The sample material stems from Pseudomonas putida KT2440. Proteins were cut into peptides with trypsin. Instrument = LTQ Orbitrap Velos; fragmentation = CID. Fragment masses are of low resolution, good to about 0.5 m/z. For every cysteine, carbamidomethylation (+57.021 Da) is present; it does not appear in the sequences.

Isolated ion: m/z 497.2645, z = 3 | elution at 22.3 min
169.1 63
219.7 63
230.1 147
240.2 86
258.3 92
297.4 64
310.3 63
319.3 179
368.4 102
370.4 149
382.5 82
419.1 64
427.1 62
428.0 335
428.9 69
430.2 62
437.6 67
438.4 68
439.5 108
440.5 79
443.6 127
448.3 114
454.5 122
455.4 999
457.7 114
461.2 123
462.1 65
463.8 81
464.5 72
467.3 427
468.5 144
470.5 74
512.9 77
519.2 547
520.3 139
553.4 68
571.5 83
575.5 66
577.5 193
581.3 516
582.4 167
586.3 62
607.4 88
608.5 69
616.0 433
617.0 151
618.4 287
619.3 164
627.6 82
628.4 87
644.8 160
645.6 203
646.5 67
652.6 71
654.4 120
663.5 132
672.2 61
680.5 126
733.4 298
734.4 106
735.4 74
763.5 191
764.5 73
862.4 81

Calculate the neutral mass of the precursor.
The m/z less the proton mass (1.00728), all multiplied by 3, is 1488.772 Da.

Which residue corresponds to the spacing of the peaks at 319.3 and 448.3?
The gap equals 129.0 and corresponds to glutamate (E), which has a residue mass of 129.0.

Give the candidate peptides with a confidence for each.
QAKKTAEDVAETAK
Conf.: 99%

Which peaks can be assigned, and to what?
319.3 → y3
370.4 → b7-H2O^2+
438.4 → b4-H2O
448.3 → y4
467.3 → y9^2+
519.2 → y5
520.3 → y5 isotope
577.5 → b11-H2O^2+
586.3 → b11^2+
618.4 → y6
628.4 → b6
663.5 → b13-H2O^2+
733.4 → y7
734.4 → y7 isotope
862.4 → y8

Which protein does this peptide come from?
Polyhydroxyalkanoate granule-associated protein GA2 (PP_5007, Q88D21), residues 57 to 70.

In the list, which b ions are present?
b6 and b11.